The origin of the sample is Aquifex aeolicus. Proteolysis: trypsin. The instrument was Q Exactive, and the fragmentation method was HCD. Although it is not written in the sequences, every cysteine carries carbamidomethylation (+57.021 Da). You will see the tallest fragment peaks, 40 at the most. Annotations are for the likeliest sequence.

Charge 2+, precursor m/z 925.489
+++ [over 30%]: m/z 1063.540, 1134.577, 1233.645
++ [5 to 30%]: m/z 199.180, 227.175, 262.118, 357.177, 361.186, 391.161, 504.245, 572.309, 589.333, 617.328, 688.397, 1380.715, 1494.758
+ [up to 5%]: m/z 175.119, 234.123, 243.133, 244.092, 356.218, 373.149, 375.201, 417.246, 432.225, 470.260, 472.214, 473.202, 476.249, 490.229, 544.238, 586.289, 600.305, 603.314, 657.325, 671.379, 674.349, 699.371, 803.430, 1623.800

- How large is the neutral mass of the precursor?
  The calculation (m/z − 1.00728) × 2 returns 1848.963 Da.

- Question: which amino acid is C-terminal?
  Arginine [R].

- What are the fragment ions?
  175.119 = y1 | 199.180 = a2 | 227.175 = b2 | 234.123 = internal-NF-CO | 243.133 = internal-LE | 244.092 = internal-EN | 262.118 = internal-NF | 356.218 = b3 | 357.177 = internal-LEN | 361.186 = internal-NFV | 373.149 = internal-ENF-H2O | 391.161 = internal-ENF | 417.246 = y3 | 432.225 = internal-NFVA | 470.260 = b4 | 490.229 = internal-ENFV | 504.245 = internal-LENF | 589.333 = a5 | 600.305 = b5-NH3 | 617.328 = b5 | 688.397 = y6 | 699.371 = b6-NH3 | 803.430 = y7 | 1063.540 = y9 | 1134.577 = y10 | 1233.645 = y11 | 1380.715 = y12 | 1494.758 = y13 | 1623.800 = y14

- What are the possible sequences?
  ILENFVAPYDATVIER - secure, 99%

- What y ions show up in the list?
  y1, y3, y6, y7, y9, y10, y11, y12, y13 and y14.

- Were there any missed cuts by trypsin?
  Missed sites: 0.

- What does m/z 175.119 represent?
  Peak at m/z 175.119, assigned y1: the last residue (R), charge 1+.

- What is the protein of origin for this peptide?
  Glutamyl-tRNA(Gln) amidotransferase subunit A (gatA, O66610), residues 88 to 103.